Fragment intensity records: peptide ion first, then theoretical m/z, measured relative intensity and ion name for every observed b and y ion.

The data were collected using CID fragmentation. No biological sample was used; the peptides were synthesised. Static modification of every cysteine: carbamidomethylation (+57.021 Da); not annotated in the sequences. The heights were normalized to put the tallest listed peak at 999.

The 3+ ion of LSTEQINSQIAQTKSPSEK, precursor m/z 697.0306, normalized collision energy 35
201.1234	13	b2
274.1397	2	y5++
276.1554	4	y2
302.1711	6	b3
338.1872	6	y6++
363.1874	9	y3
388.7111	13	y7++
431.2137	53	b4
452.7404	49	y8++
460.2402	33	y4
488.2589	108	y9++
544.8010	55	y10++
547.2722	73	y5
559.2722	80	b5
608.8303	30	y11++
652.3463	189	y12++
672.3563	102	b6
675.3672	37	y6
709.3677	662	y13++
765.9097	920	y14++
771.9097	3	b14++
776.4149	48	y7
786.3992	27	b7
815.4258	6	b15++
829.9390	999	y15++
873.4312	11	b8
894.4603	527	y16++
904.4734	28	y8
907.4681	13	b17++
944.9842	959	y17++
971.9894	21	b18++
975.5106	36	y9
988.5002	357	y18++
1001.4898	17	b9
1088.5946	14	y10
1114.5739	13	b10
1185.6110	9	b11
1216.6532	2	y11
1303.6852	1	y12
1313.6696	3	b12
1414.7173	1	b13
1417.7281	3	y13
1530.8123	1	y14

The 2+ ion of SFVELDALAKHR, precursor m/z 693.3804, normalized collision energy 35
235.1077	154	b2
312.1779	440	y2
334.1761	135	b3
348.2192	44	y6++
405.7327	28	y7++
440.2728	358	y3
462.2747	184	y8++
463.2187	218	b4
511.3099	614	y4
526.7960	325	y9++
576.3028	883	b5
576.3302	883	y10++
606.3246	30	b11++
624.3940	372	y5
695.4311	15	y6
762.3668	157	b7
810.4581	999	y7
875.4509	146	b8
923.5421	633	y8
946.4880	178	b9
1052.5847	484	y9
1074.5830	26	b10
1151.6531	147	y10
1211.6418	48	b11

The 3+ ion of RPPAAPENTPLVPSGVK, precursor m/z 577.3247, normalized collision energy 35
211.6292	12	b4++
244.1474	7	y5++
247.1477	1	b5++
254.1611	9	b2
293.6816	4	y6++
295.6741	36	b6++
303.2027	2	y3
350.2236	1	y7++
351.2139	2	b3
360.1954	22	b7++
390.2347	7	y4
398.7500	999	y8++
417.2169	38	b8++
422.2510	10	b4
449.2738	161	y9++
467.7407	804	b9++
487.2875	187	y5
493.2881	144	b5
506.2953	18	y10++
516.2671	28	b10++
570.8166	9	y11++
572.8091	7	b11++
586.3559	94	y6
590.3409	3	b6
619.3430	60	y12++
622.3433	148	b12++
699.4399	90	y7
714.3857	13	b14++
719.3835	101	b7
738.9065	11	y15++
787.4329	1	y16++
792.4307	37	b16++
796.4927	739	y8
833.4265	112	b8
897.5404	18	y9
934.4741	301	b9
1011.5833	8	y10
1140.6259	2	y11
1243.6793	1	b12

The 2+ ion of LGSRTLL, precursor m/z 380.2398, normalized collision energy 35
132.1019	323	y1
171.1128	192	b2
245.1860	54	y2
258.1448	26	b3
258.1505	26	b5++
295.1870	1	y5++
314.6925	328	b6++
323.6978	8	y6++
346.2336	15	y3
414.2459	95	b4
502.3347	37	y4
515.2936	111	b5
589.3668	588	y5
628.3777	999	b6
646.3882	611	y6

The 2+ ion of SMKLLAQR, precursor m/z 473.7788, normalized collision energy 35
175.1190	49	y1
219.0798	41	b2
244.1530	3	y4++
287.1751	2	b5++
300.6950	1	y5++
303.1775	69	y2
322.6936	1	b6++
347.1747	89	b3
364.7425	813	y6++
374.2146	371	y3
386.7229	2	b7++
430.2628	84	y7++
460.2588	424	b4
487.2987	823	y4
573.3429	173	b5
600.3828	999	y5
644.3800	43	b6
728.4777	307	y6
772.4386	38	b7
859.5182	3	y7

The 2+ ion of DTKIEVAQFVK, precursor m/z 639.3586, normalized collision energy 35
217.0819	4	b2
246.1812	16	y2
294.1554	2	b5++
296.6763	1	y5++
343.6896	33	b6++
345.1768	46	b3
346.2105	7	y6++
379.2082	4	b7++
393.2496	52	y3
443.2375	8	b8++
458.2609	179	b4
467.2738	2	y8++
516.7717	15	b9++
521.3082	57	y4
531.3213	382	y9++
566.3058	10	b10++
581.8452	999	y10++
587.3035	62	b5
592.3453	157	y5
686.3719	53	b6
691.4138	175	y6
757.4091	33	b7
820.4564	655	y7
885.4677	45	b8
933.5404	585	y8
1032.5360	42	b9
1061.6354	21	y9
1131.6045	75	b10
1162.6830	1	y10

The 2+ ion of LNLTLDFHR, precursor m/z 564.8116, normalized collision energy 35
175.1190	178	y1
228.1343	522	b2
287.6403	34	y4++
312.1779	133	y2
341.2183	455	b3
344.1823	86	y5++
394.7061	94	y6++
442.2660	244	b4
451.2481	593	y7++
459.2463	323	y3
508.2696	489	y8++
555.3501	152	b5
574.2732	461	y4
670.3770	172	b6
687.3573	819	y5
788.4050	999	y6
817.4454	316	b7
901.4890	431	y7
954.5043	146	b8
1015.5320	18	y8

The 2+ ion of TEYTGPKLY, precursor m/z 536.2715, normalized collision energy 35
182.0812	177	y1
231.0975	420	b2
289.1708	1	y5++
295.1652	87	y2
389.1925	9	b7++
394.1609	179	b3
421.2263	74	y7++
423.2602	18	y3
445.7346	118	b8++
485.7477	7	y8++
495.2086	155	b4
520.3130	152	y4
552.2300	34	b5
577.3344	340	y5
649.2828	3	b6
678.3821	428	y6
777.3777	130	b7
841.4454	999	y7
890.4618	492	b8
970.4880	12	y8

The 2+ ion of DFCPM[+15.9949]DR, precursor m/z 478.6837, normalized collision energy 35
175.1190	32	y1
263.1026	162	b2
267.6207	4	y4++
290.1459	12	y2
347.6360	628	y5++
421.1702	57	y6++
423.1333	550	b3
437.1813	17	y3
520.1860	6	b4
534.2341	999	y4
667.2214	19	b5
694.2647	567	y5
782.2484	12	b6
841.3331	1	y6

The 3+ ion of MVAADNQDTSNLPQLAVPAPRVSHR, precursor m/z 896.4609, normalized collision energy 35
302.1533	43	b3
312.1779	5	y2
373.1904	24	b4
376.2197	60	y6++
399.2099	17	y3
411.7383	5	y7++
460.2647	980	y8++
488.2173	42	b5
498.2783	15	y4
509.7989	463	y9++
545.3174	252	y10++
601.8594	132	y11++
602.2603	132	b6
654.3794	17	y5
665.8887	38	y12++
714.4152	999	y13++
730.3188	61	b7
751.4322	19	y6
770.9572	210	y14++
822.4693	32	y7
827.9786	222	y15++
845.3458	87	b8
871.4946	339	y16++
919.5220	18	y8
922.0185	508	y17++
946.3935	25	b9
979.5320	690	y18++
1018.5905	5	y9
1033.4255	29	b10
1043.5613	285	y19++
1089.6276	10	y10
1095.5522	9	b21++
1100.5828	544	y20++
1145.0864	6	b22++
1147.4684	38	b11
1158.0962	741	y21++
1188.6024	5	b23++
1193.6147	411	y22++
1202.7117	6	y11
1229.1333	894	y23++
1257.1320	22	b24++
1260.5525	125	b12
1278.6675	64	y24++
1330.7703	8	y12
1357.6052	2	b13
1485.6638	9	b14
1540.9071	8	y14
1598.7479	24	b15
1654.9500	4	y15
1669.7850	40	b16
1741.9821	2	y16
1768.8534	96	b17
1865.9062	4	b18
1936.9434	11	b19

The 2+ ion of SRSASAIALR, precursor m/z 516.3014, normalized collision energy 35
175.1190	315	y1
244.1404	167	b2
245.1244	21	b5++
272.1843	25	y5++
288.2030	55	y2
331.1725	59	b3
337.1850	30	b7++
351.2189	2	y7++
359.2401	317	y3
372.7036	53	b8++
402.2096	28	b4
429.2456	21	b9++
472.3242	218	y4
472.7854	218	y9++
543.3613	225	y5
560.2787	122	b6
630.3933	328	y6
673.3628	392	b7
701.4304	282	y7
744.3999	605	b8
788.4625	999	y8
857.4839	581	b9
944.5636	3	y9